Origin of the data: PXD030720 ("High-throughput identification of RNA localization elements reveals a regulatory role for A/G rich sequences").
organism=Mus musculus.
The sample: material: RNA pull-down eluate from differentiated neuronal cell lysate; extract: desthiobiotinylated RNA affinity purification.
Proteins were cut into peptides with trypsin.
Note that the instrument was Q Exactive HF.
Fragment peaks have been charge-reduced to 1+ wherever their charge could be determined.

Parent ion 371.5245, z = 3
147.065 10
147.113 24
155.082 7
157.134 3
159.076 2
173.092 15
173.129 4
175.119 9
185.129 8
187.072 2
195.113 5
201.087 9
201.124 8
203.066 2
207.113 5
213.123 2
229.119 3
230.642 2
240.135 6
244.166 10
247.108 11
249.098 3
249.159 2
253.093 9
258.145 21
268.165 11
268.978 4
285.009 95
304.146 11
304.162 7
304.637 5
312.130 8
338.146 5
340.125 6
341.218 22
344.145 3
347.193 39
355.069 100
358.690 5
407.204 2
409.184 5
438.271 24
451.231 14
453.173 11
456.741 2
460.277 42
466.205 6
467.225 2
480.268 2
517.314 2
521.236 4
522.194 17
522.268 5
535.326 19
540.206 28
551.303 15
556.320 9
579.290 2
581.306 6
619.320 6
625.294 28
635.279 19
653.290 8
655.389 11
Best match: AEHDSILAEK, probability 99%
Modified residues: none
Calculated mass: 1111.5510 Da
Mass error: +0.6 ppm
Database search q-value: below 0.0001
Species: Mus musculus
Measured neutral mass: 1111.552 Da
Peak assignments:
147.065 10 none
147.113 24 y1
155.082 7 none
157.134 3 none
159.076 2 none
173.092 15 a2
173.129 4 none
175.119 9 none
185.129 8 none
187.072 2 none
195.113 5 none
201.087 9 b2
201.124 8 none
203.066 2 none
207.113 5 none
213.123 2 none
229.119 3 none
230.642 2 y4^2+
240.135 6 none
244.166 10 none
247.108 11 none
249.098 3 none
249.159 2 none
253.093 9 none
258.145 21 y2-H2O
268.165 11 none
268.978 4 none
285.009 95 none
304.146 11 none
304.162 7 none
304.637 5 none
312.130 8 none
338.146 5 b3
340.125 6 int(HDS)
341.218 22 none
344.145 3 none
347.193 39 y3
355.069 100 none
358.690 5 none
407.204 2 none
409.184 5 none
438.271 24 none
451.231 14 none
453.173 11 b4
456.741 2 y8^2+
460.277 42 y4
466.205 6 none
467.225 2 none
480.268 2 none
517.314 2 none
521.236 4 none
522.194 17 b5-H2O
522.268 5 none
535.326 19 none
540.206 28 b5
551.303 15 none
556.320 9 none
579.290 2 none
581.306 6 none
619.320 6 none
625.294 28 a6
635.279 19 b6-H2O
653.290 8 b6
655.389 11 none